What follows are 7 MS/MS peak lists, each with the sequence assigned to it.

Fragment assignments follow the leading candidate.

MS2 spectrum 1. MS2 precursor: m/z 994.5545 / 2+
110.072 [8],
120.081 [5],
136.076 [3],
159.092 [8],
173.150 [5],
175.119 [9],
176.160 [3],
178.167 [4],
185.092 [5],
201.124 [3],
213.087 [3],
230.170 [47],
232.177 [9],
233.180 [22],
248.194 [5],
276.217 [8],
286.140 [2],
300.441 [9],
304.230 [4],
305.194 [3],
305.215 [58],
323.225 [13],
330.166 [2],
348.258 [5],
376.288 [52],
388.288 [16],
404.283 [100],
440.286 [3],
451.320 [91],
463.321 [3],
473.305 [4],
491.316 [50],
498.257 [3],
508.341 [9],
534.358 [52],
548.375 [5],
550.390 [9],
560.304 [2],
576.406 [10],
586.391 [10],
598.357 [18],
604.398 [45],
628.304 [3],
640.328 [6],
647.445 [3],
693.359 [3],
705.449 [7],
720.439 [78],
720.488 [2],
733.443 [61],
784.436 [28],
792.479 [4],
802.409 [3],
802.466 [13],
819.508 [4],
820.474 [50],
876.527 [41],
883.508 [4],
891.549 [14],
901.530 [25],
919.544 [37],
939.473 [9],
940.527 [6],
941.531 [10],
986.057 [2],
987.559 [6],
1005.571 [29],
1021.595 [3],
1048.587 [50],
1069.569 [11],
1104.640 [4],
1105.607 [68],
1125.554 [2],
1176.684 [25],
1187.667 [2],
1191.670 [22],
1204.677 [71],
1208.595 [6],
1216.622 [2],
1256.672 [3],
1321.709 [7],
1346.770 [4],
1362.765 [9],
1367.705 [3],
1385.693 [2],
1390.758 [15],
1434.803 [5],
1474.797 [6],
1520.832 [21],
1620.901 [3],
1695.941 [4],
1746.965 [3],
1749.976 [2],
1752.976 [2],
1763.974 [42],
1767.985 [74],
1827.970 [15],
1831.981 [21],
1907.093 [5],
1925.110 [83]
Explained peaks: 159.092 W immonium; 201.124 internal SL; 286.140 internal VEG; 305.215 intact tag; 330.166 internal SLE; 376.288 a1; 404.283 b1; 451.320 y1; 463.321 a2; 473.305 b2-H2O; 491.316 b2; 534.358 y2-CH4SO; 576.406 a3; 586.391 b3-H2O; 598.357 y2; 604.398 b3; 705.449 a4; 720.439 y3-CH4SO; 733.443 b4; 784.436 y3; 792.479 a5; 802.466 b5-H2O; 819.508 y4-CH4SO; 820.474 b5; 876.527 y5-CH4SO; 883.508 y4; 891.549 a6; 901.530 b6-H2O; 919.544 b6; 940.527 y5; 1005.571 y6-CH4SO; 1048.587 b7; 1069.569 y6; 1104.640 y7-CH4SO; 1105.607 b8; 1176.684 a9; 1191.670 y8-CH4SO; 1204.677 b9; 1362.765 a10; 1390.758 b10; 1520.832 y11-CH4SO
Possible identities: {"[TMTpro]-VSLESVEGVWM[Oxidation]K[TMTpro]": "99%"}
Mass error: -0.0 ppm
Residues the ladder does not order: none

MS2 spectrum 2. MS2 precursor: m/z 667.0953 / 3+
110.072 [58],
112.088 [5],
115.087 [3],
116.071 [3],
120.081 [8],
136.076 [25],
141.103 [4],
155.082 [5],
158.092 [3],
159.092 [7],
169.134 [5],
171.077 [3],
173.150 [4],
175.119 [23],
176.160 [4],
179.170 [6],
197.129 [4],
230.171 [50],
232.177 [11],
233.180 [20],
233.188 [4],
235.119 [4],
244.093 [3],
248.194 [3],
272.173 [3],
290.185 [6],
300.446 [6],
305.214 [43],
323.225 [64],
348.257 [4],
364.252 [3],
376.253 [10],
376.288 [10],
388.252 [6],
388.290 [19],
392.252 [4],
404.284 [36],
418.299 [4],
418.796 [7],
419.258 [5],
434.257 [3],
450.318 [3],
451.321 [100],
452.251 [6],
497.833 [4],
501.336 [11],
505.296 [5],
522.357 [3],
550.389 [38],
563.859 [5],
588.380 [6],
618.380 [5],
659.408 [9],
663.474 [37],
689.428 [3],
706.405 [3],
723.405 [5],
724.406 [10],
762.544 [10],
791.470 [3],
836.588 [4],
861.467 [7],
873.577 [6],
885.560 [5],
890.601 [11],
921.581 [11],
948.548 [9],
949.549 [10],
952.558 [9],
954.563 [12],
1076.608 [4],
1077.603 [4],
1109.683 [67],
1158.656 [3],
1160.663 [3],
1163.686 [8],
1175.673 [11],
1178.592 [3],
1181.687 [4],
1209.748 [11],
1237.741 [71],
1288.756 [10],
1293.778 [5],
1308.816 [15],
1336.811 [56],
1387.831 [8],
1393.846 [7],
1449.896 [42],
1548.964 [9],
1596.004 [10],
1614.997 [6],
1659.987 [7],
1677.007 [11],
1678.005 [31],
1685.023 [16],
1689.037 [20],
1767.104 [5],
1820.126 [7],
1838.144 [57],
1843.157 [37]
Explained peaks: 305.214 intact tag; 376.288 a1; 404.284 b1; 418.796 b2^2+; 451.321 y1; 497.833 b4^2+; 550.389 y2; 663.474 y3; 706.405 internal K[TMTpro]GTD; 762.544 y4; 836.588 b2; 873.577 y5-NH3; 890.601 y5; 1109.683 b5; 1209.748 a6; 1237.741 b6; 1308.816 a7; 1336.811 b7; 1449.896 b8; 1548.964 b9; 1596.004 y9
Possible identities: {"[TMTpro]-VK[TMTpro]GTDQVLVK[TMTpro]": "99%"}
Mass error: -0.9 ppm
Residues the ladder does not order: G3-T4

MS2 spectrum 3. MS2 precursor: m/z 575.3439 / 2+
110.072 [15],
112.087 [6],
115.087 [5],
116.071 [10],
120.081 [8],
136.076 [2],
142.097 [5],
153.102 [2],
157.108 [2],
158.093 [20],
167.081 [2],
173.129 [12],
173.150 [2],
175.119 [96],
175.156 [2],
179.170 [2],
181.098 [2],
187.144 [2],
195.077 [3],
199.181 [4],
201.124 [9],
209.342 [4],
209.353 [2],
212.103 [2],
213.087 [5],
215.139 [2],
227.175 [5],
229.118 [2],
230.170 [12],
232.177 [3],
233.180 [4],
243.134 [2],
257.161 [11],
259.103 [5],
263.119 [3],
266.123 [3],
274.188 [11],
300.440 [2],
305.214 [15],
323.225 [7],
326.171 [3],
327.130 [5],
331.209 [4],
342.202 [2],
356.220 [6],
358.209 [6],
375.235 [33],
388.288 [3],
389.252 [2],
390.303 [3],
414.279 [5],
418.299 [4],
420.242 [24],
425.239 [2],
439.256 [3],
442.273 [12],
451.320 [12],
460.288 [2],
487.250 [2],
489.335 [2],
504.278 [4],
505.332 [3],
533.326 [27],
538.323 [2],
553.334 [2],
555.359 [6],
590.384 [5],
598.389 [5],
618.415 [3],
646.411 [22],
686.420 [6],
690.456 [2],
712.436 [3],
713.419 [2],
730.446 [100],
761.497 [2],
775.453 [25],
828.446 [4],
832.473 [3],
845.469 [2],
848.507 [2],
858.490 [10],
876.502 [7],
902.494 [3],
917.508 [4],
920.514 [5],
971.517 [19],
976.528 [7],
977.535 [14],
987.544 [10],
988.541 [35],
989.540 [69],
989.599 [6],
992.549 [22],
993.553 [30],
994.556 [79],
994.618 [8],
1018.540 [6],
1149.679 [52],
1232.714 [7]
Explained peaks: 112.087 R-NH3 immonium; 157.108 y1-H2O; 158.093 y1-NH3; 175.119 y1; 257.161 y2-NH3; 274.188 y2; 305.214 intact tag; 356.220 internal LLE; 358.209 y3-NH3; 375.235 y3; 420.242 b1; 487.250 y4-NH3; 504.278 y4; 505.332 a2; 533.326 b2; 618.415 a3; 646.411 b3; 712.436 y6-H2O; 713.419 y6-NH3; 730.446 y6; 775.453 b4; 848.507 a5; 858.490 b5-H2O; 876.502 b5; 1149.679 parent
Possible identities: {"[TMTpro]-DLLETVR": "98%"}
Mass error: +0.6 ppm
Residues the ladder does not order: none

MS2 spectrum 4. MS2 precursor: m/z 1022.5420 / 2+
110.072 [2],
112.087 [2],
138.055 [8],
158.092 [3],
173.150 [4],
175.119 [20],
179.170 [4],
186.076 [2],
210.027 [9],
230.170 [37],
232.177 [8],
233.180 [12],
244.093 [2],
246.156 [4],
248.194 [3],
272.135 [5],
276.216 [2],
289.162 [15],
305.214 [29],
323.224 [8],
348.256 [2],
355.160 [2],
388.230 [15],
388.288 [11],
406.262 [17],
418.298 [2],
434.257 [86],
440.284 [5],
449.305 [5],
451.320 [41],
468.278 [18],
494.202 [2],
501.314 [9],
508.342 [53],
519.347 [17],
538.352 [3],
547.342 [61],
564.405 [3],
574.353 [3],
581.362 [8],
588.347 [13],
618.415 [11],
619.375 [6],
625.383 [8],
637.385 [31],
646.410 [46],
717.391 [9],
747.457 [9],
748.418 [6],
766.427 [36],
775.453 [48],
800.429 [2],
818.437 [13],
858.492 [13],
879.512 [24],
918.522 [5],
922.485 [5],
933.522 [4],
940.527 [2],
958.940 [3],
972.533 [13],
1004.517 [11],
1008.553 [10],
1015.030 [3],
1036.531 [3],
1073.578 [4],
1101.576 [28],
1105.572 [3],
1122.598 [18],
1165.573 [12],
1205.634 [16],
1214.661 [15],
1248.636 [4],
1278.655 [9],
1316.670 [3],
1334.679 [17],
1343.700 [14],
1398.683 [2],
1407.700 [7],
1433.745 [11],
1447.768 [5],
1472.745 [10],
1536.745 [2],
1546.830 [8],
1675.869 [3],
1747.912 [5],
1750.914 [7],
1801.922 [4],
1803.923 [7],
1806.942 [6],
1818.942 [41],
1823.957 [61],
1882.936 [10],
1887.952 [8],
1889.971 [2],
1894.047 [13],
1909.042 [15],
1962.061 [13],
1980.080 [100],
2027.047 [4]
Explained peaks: 244.093 internal NE; 305.214 intact tag; 406.262 a1; 434.257 b1; 451.320 y1; 508.342 y2; 519.347 a2; 547.342 b2; 618.415 a3; 619.375 y3-H2O; 637.385 y3; 646.410 b3; 747.457 a4; 748.418 y4-H2O; 766.427 y4; 775.453 b4; 858.492 b5-CH4SO; 879.512 y5; 922.485 b5; 972.533 b6-CH4SO; 1008.553 y6; 1036.531 b6; 1101.576 b7-CH4SO; 1105.572 y7-NH3; 1122.598 y7; 1165.573 b7; 1205.634 y8-CH4SO; 1214.661 b8-CH4SO; 1278.655 b8; 1334.679 y9-CH4SO; 1343.700 b9-CH4SO; 1398.683 y9; 1407.700 b9; 1433.745 y10-CH4SO; 1472.745 b10-CH4SO; 1536.745 b10; 1546.830 y11-CH4SO
Possible identities: {"[TMTpro]-EIVEM[Oxidation]NEIEEGK[TMTpro]": "99%"}
Mass error: +0.2 ppm
Residues the ladder does not order: none

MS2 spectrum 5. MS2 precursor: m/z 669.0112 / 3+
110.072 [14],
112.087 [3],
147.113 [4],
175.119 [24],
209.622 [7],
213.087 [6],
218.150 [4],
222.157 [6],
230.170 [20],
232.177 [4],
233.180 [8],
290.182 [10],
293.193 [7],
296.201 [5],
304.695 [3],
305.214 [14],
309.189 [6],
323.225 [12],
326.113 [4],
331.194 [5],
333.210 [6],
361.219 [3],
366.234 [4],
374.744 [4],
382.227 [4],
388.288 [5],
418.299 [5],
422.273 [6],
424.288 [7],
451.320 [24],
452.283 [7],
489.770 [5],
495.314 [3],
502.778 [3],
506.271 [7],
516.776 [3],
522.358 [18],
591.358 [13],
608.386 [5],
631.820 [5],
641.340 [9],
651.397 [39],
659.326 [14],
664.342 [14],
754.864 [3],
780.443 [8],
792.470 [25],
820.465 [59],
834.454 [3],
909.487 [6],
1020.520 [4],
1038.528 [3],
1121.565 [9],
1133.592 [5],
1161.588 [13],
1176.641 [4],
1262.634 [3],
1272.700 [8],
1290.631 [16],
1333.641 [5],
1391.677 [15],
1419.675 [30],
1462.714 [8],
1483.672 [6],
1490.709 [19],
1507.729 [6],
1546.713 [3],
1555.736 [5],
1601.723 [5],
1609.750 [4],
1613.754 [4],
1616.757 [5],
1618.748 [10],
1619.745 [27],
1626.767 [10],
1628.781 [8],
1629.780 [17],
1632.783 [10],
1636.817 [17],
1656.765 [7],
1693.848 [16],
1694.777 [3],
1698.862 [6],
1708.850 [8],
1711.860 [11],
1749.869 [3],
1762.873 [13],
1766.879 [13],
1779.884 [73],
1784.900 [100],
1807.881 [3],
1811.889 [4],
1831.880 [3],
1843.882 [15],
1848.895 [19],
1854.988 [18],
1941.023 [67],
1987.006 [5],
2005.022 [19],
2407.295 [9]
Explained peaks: 112.087 R-NH3 immonium; 304.695 b2^2+; 305.214 intact tag; 424.288 a1; 451.320 y1; 452.283 b1; 522.358 y2; 591.358 b2-NH3; 608.386 b2; 651.397 y3; 780.443 y4; 792.470 a4; 820.465 b4; 909.487 y5; 1020.520 y6-H2O; 1038.528 y6; 1121.565 y7-CH4SO; 1161.588 b7-CH4SO; 1290.631 b8-CH4SO; 1333.641 y9-CH4SO; 1419.675 b9-CH4SO; 1483.672 b9; 1490.709 b10-CH4SO; 2005.022 parent
Possible identities: {"[TMTpro]-FRPDM[Oxidation]EEEEAK[TMTpro]": "99%"}
Mass error: -0.1 ppm
Residues the ladder does not order: P3-D4

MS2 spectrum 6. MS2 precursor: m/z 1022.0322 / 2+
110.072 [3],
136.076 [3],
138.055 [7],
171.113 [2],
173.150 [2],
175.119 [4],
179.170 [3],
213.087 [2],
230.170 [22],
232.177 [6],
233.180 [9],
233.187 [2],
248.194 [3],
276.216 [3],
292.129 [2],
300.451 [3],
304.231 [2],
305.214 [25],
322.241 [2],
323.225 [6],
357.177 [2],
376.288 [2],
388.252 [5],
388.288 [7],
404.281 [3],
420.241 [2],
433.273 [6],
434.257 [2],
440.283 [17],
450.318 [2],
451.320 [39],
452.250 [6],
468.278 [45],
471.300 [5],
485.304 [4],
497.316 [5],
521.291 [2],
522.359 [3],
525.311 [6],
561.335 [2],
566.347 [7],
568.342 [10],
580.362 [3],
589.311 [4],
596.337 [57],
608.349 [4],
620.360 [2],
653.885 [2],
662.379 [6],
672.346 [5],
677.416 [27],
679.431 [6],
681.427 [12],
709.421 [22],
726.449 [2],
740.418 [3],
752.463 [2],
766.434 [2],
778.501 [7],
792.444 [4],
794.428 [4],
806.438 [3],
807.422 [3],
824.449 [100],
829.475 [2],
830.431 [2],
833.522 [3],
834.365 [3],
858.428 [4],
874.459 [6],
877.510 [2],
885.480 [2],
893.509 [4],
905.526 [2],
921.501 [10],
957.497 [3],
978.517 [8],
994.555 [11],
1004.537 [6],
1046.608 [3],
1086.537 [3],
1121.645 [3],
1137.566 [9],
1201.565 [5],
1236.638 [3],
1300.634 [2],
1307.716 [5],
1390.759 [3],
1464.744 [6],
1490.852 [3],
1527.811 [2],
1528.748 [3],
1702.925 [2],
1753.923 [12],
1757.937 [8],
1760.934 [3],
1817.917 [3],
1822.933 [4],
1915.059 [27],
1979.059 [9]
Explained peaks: 110.072 H immonium; 305.214 intact tag; 451.320 y1; 452.250 b1; 525.311 b2-CH4SO; 566.347 y2; 589.311 b2; 672.346 b3-CH4SO; 679.431 y3; 778.501 y4; 858.428 b4-CH4SO; 957.497 b5-CH4SO; 1086.537 b6-CH4SO; 1121.645 y7; 1201.565 b7-CH4SO; 1300.634 b8-CH4SO; 1307.716 y8; 1390.759 y9-CH4SO; 1527.811 y10-CH4SO; 1528.748 b10-CH4SO
Possible identities: {"[TMTpro]-M[Oxidation]HM[Oxidation]WVEDVLDK[TMTpro]": "90%"}
Mass error: +1.8 ppm
Residues the ladder does not order: V5-D7

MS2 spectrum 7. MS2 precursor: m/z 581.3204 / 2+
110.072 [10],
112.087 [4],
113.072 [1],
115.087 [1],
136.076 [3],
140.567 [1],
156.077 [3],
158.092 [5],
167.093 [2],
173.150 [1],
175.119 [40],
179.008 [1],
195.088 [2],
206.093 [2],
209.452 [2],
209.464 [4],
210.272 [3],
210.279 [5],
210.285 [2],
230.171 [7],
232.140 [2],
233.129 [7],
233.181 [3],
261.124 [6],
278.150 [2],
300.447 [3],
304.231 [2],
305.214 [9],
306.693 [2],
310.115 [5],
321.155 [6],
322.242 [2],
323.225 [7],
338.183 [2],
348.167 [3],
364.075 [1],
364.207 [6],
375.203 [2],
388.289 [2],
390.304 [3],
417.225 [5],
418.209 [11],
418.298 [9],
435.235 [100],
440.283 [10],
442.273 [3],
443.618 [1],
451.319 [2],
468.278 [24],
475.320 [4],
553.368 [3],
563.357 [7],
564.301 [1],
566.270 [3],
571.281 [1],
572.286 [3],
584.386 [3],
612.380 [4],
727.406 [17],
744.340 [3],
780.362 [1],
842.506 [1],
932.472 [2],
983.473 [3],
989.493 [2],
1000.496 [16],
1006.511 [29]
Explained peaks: 110.072 H immonium; 112.087 R-NH3 immonium; 136.076 Y immonium; 158.092 y1-NH3; 167.093 internal GH-CO; 175.119 y1; 195.088 internal GH; 233.129 internal PY-CO; 261.124 internal PY; 305.214 intact tag; 310.115 internal GHD; 321.155 y2-NH3; 338.183 y2; 364.207 b4^2+; 390.304 a1; 417.225 y3-H2O; 418.209 y3-NH3; 418.298 b1; 435.235 y3; 475.320 b2; 584.386 a3; 612.380 b3; 727.406 b4; 744.340 y6
Possible identities: {"[TMTpro]-LGHDPYR": "95%"}
Mass error: -0.0 ppm
Residues the ladder does not order: none

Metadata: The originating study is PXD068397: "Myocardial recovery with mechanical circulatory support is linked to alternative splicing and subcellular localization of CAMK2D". The material is from Homo sapiens. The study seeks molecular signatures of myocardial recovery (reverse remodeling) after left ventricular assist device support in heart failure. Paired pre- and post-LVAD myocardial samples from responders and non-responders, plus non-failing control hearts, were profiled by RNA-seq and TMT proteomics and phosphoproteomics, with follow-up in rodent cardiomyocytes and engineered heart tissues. Digestion of the proteins employed trypsin. The mass spectrometer was Q Exactive HF-X. These are deconvoluted peaks, so an ion of higher charge, the precursor included, can appear at its 1+ m/z.